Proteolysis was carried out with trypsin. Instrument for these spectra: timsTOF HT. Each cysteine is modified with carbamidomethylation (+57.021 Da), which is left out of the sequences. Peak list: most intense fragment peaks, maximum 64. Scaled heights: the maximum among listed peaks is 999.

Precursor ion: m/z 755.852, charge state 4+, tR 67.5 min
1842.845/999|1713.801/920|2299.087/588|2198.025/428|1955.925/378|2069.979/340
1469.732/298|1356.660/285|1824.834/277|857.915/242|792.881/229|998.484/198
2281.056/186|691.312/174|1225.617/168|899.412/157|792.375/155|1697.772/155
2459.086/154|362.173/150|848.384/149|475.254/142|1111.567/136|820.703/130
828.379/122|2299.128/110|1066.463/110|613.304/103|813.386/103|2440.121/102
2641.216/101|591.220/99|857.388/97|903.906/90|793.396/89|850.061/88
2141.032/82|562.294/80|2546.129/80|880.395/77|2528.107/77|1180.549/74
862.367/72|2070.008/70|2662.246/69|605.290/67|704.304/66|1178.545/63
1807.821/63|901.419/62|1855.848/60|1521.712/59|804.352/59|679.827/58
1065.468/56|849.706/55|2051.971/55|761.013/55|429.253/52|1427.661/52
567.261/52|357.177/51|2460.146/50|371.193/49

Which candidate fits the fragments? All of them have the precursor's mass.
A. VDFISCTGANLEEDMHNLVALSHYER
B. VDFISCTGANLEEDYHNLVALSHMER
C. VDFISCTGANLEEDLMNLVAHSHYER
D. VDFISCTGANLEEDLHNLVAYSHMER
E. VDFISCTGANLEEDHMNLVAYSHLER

C.

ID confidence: confident
Assigned peaks: y5 = 691.31; y6 = 828.38; y7 = 899.41; y8 = 998.48; y9 = 1111.57; y9+++ = 371.19; y10 = 1225.62; y10++ = 613.30; y11 = 1356.66; y12 = 1469.73; y13++ = 792.88; y14 = 1713.80; y14++ = 857.39; y15 = 1842.85; y16 = 1955.93; y17 = 2069.98; y18 = 2141.03; y19 = 2198.03; y20 = 2299.09; y21 = 2459.09; y22 = 2546.13; b3 = 362.17; b4 = 475.25; b5 = 562.29; b8 = 880.40; b10 = 1065.47; b11 = 1178.55; y14-H2O++ = 848.38; y15-H2O = 1824.83; y17-H2O = 2051.97; y20-H2O = 2281.06; y22-H2O = 2528.11; y23-H2O = 2641.22; b6-H2O = 704.30; b8-H2O = 862.37; internal-NLE = 357.18